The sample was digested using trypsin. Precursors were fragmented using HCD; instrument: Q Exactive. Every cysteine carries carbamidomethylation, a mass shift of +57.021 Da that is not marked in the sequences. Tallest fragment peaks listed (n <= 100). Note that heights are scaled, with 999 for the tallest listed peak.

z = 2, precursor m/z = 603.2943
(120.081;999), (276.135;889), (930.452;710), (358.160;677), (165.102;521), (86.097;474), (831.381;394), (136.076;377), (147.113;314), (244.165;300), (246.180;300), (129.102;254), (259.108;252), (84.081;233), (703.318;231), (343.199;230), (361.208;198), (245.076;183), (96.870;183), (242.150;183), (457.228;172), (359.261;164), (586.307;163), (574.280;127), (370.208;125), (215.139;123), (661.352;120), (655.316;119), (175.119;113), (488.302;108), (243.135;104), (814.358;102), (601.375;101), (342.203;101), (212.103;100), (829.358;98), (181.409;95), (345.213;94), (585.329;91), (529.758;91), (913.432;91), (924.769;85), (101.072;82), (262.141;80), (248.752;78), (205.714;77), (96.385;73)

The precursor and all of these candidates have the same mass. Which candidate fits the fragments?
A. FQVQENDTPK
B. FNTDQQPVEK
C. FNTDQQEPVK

A
Matched ions (b and y): 9 for A, 2 for B and 3 for C.

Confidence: 0.99
Fragment annotation: immonium K-NH3 at 84.08, immonium Q at 101.07, immonium F at 120.08, y1-H2O at 129.10, y1 at 147.11, y2 at 244.17, b2-NH3 at 259.11, b2 at 276.14, y3 at 345.21, y9^2 at 529.76, y5 at 574.28, y6 at 703.32, y7-NH3 at 814.36, y7 at 831.38, y8-NH3 at 913.43, y8 at 930.45